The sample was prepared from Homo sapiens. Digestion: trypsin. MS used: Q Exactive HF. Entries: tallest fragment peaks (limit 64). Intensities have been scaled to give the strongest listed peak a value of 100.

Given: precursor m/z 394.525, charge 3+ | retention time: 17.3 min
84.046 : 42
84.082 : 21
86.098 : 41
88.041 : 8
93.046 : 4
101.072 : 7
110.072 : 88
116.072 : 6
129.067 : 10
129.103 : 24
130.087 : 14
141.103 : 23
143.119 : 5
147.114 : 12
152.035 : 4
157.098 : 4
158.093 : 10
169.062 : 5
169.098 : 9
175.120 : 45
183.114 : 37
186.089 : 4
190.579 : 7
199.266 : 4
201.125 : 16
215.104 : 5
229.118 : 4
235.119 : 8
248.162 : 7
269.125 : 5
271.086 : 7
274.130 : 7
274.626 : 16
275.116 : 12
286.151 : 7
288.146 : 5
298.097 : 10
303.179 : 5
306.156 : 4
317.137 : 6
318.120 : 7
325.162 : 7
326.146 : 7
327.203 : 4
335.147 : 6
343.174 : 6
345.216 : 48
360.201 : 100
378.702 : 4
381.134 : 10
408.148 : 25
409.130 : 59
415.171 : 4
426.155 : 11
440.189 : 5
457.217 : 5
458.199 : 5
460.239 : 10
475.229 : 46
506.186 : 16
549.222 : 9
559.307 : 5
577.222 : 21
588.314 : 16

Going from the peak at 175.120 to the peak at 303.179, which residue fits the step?
Difference 128.059, in line with glutamine (Q) (residue mass 128.059).

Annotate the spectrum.
| m/z | ion |
|---|---|
| 175.120 | y1 +R |
| 303.179 | y2 +Q |
| 360.201 | y3 +G |
| 475.229 | y4 +D |
| 588.314 | y5 +L |
| 378.702 | y7++ +PA |
| 426.155 | b3 +QC[Carbamidomethyl]H |
| 440.189 | b8++ |
| 158.093 | y1-NH3 |
| 286.151 | y2-NH3 |
| 343.174 | y3-NH3 |
| 457.217 | y4-H2O |
| 458.199 | y4-NH3 |
| 271.086 | b2-H2O |
| 408.148 | b3-H2O |
| 409.130 | b3-NH3 |
| 506.186 | b4-NH3 |
| 577.222 | b5-NH3 |
| 101.072 | a1 |
| 141.103 | int. PA-CO |
| 169.098 | int. PA |
| 186.089 | int. GQ |
| 201.125 | int. LD-CO |
| 229.118 | int. LD |
| 235.119 | int. HP |
| 298.097 | int. C[Carbamidomethyl]H |
| 306.156 | int. HPA |
| 84.046 | immonium Q-NH3 |
| 86.098 | immonium L/I |
| 88.041 | immonium D |
| 110.072 | immonium H |

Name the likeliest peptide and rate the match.
QC[Carbamidomethyl]HPALDGQR - 0.99